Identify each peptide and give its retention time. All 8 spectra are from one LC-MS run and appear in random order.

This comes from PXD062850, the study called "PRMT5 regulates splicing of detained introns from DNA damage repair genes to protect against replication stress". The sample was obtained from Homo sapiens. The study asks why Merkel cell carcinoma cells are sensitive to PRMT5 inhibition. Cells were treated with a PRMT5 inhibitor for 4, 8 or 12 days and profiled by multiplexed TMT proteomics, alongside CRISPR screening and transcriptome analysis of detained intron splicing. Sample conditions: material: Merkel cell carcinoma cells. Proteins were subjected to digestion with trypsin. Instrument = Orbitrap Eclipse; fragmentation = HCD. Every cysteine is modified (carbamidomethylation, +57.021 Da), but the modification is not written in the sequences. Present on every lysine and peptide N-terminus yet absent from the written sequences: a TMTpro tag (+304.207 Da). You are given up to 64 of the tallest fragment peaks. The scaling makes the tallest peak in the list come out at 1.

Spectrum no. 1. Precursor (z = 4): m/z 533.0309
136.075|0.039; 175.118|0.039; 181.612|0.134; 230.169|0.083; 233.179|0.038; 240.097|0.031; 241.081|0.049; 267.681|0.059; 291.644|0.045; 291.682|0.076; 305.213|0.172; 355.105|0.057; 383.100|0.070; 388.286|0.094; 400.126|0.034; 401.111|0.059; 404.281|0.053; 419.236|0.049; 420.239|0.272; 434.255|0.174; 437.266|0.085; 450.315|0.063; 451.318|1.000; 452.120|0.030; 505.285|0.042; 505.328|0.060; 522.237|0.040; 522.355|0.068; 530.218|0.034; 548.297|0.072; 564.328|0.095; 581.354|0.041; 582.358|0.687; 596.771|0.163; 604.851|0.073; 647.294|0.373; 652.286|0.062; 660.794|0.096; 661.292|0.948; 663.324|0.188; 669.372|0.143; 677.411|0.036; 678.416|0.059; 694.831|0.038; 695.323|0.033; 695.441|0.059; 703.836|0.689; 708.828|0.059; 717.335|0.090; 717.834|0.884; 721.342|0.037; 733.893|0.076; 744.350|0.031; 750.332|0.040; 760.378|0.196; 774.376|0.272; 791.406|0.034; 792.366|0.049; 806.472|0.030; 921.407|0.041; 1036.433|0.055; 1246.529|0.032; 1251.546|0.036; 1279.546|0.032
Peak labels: y1 +K at 451.318, y2 +M at 582.358, y2++ at 291.682, y3 +I at 695.441, y7++ at 604.851, y8++ +E at 669.372, y9++ +E at 733.893, y10++ +D at 791.406, b1 +D at 420.239, b2 +Q at 548.297, b3 +D at 663.324, b4 +E at 792.366, b5 +E at 921.407, b6 +D at 1036.433, b7++ +R at 596.771, b8++ +E at 661.292, b9++ +L at 717.834, b10++ +I at 774.376, y3-NH3 at 678.416, b8-H2O++ at 652.286, b9-H2O++ at 708.828, internal EEDR at 530.218, intact tag at 305.213
Ranked matches:
1) DQDEEDRELIMK: confident
Retention time: 16.7 min

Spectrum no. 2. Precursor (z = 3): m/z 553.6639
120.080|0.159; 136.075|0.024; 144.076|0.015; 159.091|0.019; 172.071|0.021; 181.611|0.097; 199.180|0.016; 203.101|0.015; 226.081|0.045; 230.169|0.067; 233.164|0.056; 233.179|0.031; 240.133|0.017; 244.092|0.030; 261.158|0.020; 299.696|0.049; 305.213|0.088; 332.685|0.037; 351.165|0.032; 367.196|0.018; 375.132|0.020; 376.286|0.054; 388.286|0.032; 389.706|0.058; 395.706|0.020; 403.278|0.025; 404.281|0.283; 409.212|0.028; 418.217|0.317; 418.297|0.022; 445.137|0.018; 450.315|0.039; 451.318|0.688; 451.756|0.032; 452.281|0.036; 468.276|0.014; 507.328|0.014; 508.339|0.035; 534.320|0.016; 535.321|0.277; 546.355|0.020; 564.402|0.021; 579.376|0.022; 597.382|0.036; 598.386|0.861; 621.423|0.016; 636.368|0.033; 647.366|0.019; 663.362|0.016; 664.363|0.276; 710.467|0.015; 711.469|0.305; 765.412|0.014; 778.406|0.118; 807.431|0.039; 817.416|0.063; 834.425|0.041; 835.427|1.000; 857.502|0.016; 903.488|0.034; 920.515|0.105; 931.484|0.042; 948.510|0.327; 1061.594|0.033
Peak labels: y1 +K at 451.318, y2 +F at 598.386, y2++ at 299.696, y3 +L at 711.469, b1 +V at 404.281, b2 +M at 535.321, b3 +E at 664.363, b4 +N at 778.406, b5 +G at 835.427, b6 +L at 948.510, b7 +L at 1061.594, b5-H2O at 817.416, b6-NH3 at 931.484, a1 at 376.286, a2 at 507.328, a3 at 636.368, a5 at 807.431, a6 at 920.515, internal NG-CO at 144.076, internal NG at 172.071, internal EN-H2O at 226.081, internal LF-CO at 233.164, internal EN at 244.092, internal LF at 261.158, internal MEN at 375.132, imm F at 120.080, intact tag at 305.213
Ranked matches:
1) VMENGLLFK: confident
Retention time: 54.4 min

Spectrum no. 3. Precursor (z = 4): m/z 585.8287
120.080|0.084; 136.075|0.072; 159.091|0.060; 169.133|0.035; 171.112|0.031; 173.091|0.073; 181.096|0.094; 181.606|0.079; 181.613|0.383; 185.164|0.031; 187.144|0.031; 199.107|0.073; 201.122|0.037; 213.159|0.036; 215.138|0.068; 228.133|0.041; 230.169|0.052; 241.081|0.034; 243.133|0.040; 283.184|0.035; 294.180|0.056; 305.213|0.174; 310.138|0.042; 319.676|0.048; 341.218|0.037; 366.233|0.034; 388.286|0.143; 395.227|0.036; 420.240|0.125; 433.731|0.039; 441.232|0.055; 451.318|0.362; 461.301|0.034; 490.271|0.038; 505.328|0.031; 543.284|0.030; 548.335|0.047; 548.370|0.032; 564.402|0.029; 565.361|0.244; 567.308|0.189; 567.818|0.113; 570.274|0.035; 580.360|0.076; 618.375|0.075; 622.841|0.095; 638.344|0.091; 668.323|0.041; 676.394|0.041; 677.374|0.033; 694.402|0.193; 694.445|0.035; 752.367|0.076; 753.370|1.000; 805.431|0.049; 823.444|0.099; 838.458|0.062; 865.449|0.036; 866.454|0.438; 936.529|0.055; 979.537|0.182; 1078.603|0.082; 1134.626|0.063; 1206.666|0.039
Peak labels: y1 +K at 451.318, y2 +N at 565.361, y2++ at 283.184, y3 +E at 694.402, y4 +E at 823.444, y5 +L at 936.529, y7 +PT at 1134.626, y7++ at 567.818, b1 +D at 420.240, b2 +F at 567.308, b3 +A at 638.344, b4 +D at 753.370, b5 +I at 866.454, b6 +L at 979.537, b7 +V at 1078.603, b8 +Q at 1206.666, y2-NH3 at 548.335, y3-H2O at 676.394, y3-NH3 at 677.374, y4-H2O at 805.431, y8-H2O++ at 622.841, a5 at 838.458, internal PT-CO at 171.112, internal PT-H2O at 181.096, internal LV-CO at 185.164, internal TL-CO at 187.144, internal PT at 199.107, internal LV at 213.159, internal TL at 215.138, internal VQ at 228.133, internal LE at 243.133, internal LVQ at 341.218, internal PTLE at 441.232, internal PTLEE at 570.274, imm F at 120.080, intact tag at 305.213
Ranked matches:
1) DFADILVQPTLEENK: confident
Retention time: 68.2 min

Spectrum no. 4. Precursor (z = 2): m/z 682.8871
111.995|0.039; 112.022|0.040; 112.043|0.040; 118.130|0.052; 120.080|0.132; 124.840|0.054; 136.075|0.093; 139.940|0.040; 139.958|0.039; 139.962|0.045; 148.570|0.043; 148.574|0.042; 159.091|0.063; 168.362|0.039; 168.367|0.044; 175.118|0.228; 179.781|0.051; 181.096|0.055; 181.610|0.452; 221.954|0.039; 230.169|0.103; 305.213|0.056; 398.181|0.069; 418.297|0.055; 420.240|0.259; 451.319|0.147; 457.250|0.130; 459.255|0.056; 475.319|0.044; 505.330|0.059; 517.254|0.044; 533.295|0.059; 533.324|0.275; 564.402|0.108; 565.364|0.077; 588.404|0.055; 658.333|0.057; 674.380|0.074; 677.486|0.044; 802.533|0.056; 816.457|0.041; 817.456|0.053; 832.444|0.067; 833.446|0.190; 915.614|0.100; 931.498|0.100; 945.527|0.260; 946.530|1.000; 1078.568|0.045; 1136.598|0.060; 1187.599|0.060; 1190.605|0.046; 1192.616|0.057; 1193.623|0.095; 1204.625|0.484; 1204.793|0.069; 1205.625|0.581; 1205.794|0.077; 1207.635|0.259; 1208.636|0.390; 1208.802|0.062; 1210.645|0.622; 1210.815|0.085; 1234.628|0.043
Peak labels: y1 +R at 175.118, y6 at 832.444, y7 +L at 945.527, b1 +D at 420.240, b2 +L at 533.324, b4 +PW at 816.457, a2 at 505.330, imm F at 120.080, imm W at 159.091, intact tag at 305.213
Ranked matches:
1) DLPWNFLR: fairly confident
Retention time: 66.9 min

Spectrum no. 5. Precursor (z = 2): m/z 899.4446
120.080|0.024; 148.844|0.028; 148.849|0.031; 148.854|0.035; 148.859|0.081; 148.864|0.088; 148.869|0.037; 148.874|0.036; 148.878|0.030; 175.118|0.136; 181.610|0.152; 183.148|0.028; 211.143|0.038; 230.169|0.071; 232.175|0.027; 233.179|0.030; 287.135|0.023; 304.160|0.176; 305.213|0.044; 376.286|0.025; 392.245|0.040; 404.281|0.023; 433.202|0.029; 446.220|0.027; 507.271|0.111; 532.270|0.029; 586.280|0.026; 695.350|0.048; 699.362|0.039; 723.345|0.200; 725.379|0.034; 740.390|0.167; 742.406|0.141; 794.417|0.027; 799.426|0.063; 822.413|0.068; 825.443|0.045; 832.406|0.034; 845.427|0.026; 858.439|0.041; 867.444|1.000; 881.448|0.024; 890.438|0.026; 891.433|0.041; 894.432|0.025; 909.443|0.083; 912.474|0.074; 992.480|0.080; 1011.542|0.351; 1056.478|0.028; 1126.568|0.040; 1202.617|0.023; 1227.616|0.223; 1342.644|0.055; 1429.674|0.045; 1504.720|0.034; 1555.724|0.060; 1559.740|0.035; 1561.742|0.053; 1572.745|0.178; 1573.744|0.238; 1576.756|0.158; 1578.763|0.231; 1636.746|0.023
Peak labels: y1 +R at 175.118, y2 +E at 304.160, y3 +E at 433.202, y4 +V at 532.270, y6 +PL at 742.406, b1 +S at 392.245, b2 +D at 507.271, b4 +TD at 723.345, b5 +V at 822.413, b6 +S at 909.443, b7 +M[Oxidation] at 1056.478, y2-NH3 at 287.135, y6-NH3 at 725.379, y7-CH4SO at 825.443, y8-CH4SO at 912.474, y9-CH4SO at 1011.542, y10-CH4SO at 1126.568, y11-CH4SO at 1227.616, y12-CH4SO at 1342.644, b6-H2O at 891.433, b7-CH4SO at 992.480, b9-CH4SO at 1202.617, a4 at 695.350, a5 at 794.417, a6 at 881.448, precursor-CH4SO++ at 867.444, precursor-H2O++ at 890.438, intact tag at 305.213
Ranked matches:
1) SDTDVSM[Oxidation]PLVEER: confident
Retention time: 11.4 min

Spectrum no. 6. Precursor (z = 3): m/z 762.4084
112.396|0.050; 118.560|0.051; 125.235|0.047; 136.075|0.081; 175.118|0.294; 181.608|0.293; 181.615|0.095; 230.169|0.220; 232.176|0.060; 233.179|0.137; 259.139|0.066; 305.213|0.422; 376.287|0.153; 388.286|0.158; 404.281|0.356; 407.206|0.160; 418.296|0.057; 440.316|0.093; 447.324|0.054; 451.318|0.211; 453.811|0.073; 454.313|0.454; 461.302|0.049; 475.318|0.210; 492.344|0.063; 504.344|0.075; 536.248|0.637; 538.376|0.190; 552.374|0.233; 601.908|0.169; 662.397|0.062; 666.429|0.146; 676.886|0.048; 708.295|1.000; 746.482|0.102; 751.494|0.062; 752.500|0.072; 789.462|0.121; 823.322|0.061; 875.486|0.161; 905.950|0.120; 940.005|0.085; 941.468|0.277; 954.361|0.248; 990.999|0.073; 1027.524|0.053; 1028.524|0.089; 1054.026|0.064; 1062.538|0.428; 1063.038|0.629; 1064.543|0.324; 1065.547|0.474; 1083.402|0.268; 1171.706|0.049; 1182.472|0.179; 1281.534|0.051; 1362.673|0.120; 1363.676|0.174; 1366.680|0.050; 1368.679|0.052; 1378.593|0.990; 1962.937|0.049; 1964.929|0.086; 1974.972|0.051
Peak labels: y1 +R at 175.118, y3 +MT at 407.206, y4 +E at 536.248, y6 +GD at 708.295, y7 +D at 823.322, y8 +M at 954.361, y9 +E at 1083.402, y10 +V at 1182.472, y11 +V at 1281.534, y12 +P at 1378.593, y13++ +K at 905.950, y14++ +A at 941.468, b1 +V at 404.281, b2 +A at 475.318, b3++ +K at 454.313, b5++ +PV at 552.374, b6++ +V at 601.908, b7++ +E at 666.429, b9++ +MD at 789.462, b11++ +GD at 875.486, b12++ +E at 940.005, y2-NH3 at 259.139, a1 at 376.287, a2 at 447.324, internal AK at 504.344, intact tag at 305.213
Ranked matches:
1) VAKPVVEMDGDEMTR: confident
Retention time: 24.8 min

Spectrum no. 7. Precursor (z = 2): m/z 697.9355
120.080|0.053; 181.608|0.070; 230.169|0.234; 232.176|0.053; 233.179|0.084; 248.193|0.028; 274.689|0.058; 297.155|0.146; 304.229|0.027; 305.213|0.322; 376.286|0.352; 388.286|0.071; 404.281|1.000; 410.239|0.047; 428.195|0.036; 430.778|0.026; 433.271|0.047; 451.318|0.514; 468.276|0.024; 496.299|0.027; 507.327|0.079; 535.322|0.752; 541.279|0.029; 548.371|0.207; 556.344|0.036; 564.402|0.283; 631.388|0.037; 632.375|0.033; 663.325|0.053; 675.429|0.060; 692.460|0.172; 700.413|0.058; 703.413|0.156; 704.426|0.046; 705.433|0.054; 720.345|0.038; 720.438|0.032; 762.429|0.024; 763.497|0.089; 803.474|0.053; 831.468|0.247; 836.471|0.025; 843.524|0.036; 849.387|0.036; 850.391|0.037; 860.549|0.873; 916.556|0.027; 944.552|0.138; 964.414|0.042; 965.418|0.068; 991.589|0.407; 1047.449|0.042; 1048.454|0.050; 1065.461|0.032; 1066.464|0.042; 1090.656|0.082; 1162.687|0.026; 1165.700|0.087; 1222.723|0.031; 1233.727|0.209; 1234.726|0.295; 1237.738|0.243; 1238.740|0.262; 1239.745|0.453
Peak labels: y1 +K at 451.318, y2 +L at 564.402, y3 +Q at 692.460, y4 +A at 763.497, y5 +P at 860.549, y5++ at 430.778, y6 +M at 991.589, y6++ at 496.299, b1 +V at 404.281, b2 +M at 535.322, b3 +P at 632.375, b4 +A at 703.413, b5 +Q at 831.468, b6 +L at 944.552, y3-NH3 at 675.429, y5-NH3 at 843.524, a1 at 376.286, a2 at 507.327, a5 at 803.474, a6 at 916.556, internal PAQ at 297.155, internal PAQL at 410.239, internal MPAQ at 428.195, intact tag at 305.213
Ranked matches:
1) VMPAQLK: confident
Retention time: 25.9 min

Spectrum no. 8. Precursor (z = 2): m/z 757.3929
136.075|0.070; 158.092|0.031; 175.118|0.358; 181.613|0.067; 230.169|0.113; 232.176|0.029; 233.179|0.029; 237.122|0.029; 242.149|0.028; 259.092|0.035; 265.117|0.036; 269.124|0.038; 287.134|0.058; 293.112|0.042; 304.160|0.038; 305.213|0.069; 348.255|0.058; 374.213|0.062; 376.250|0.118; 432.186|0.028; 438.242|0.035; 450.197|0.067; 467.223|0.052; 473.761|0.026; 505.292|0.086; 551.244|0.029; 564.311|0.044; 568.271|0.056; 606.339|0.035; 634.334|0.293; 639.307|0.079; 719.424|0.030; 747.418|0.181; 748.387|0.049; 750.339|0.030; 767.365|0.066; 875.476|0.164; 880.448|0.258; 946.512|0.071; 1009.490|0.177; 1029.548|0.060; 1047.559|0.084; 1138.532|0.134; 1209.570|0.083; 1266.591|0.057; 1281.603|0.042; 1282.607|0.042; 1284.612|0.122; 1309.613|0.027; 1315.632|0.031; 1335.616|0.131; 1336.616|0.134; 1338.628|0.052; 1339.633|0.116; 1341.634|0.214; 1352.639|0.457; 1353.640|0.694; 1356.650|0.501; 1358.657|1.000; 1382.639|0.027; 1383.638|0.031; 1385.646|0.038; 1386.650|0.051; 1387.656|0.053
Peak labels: y1 +R at 175.118, y2 +E at 304.160, y3 +Y at 467.223, y4 +T at 568.271, y5 +A at 639.307, y6 +Q at 767.365, y7 +L at 880.448, y8 +E at 1009.490, y9 +E at 1138.532, b1 +A at 376.250, b2 +E at 505.292, b3 +E at 634.334, b4 +L at 747.418, b5 +Q at 875.476, b6 +A at 946.512, b7 +T at 1047.559, y1-NH3 at 158.092, y2-NH3 at 287.134, y3-NH3 at 450.197, y4-NH3 at 551.244, y6-NH3 at 750.339, b7-H2O at 1029.548, a1 at 348.255, a3 at 606.339, a4 at 719.424, precursor-H2O++ at 748.387, imm Y at 136.075, intact tag at 305.213
Ranked matches:
1) AEELQATYER: confident
Retention time: 10.7 min